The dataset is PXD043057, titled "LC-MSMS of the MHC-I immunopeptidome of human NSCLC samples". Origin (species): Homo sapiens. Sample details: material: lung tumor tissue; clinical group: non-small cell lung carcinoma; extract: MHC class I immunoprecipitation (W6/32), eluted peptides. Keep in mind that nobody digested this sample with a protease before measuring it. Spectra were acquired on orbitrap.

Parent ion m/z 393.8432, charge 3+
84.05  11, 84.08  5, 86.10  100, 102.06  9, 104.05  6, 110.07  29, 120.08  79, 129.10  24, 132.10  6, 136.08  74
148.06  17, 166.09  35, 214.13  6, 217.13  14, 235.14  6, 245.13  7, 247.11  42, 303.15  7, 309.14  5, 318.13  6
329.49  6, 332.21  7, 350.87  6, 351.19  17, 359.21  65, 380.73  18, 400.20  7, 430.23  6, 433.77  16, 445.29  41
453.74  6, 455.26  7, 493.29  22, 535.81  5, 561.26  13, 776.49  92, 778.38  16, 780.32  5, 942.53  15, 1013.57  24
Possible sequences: {"GRHYCYPHF": "99%"}
Modifications: none; Backbone bonds with an ion: 6 of 8; Source protein: Guanine nucleotide-binding protein G(s) subunit alpha isoforms short (GNAS, P63092); Position in protein: 355-363; Precursor neutral mass: 1178.508 Da; Residues the ladder does not order: G1-R2, Y4-C5
What each peak is: 110.07 is Imm-H, 120.08 is Imm-F, 136.08 is Imm-Y, 166.09 is y(1), 214.13 is b(2), 303.15 is y(2), 309.14 is b(5)++, 351.19 is b(3), 400.20 is y(3), 780.32 is b(6)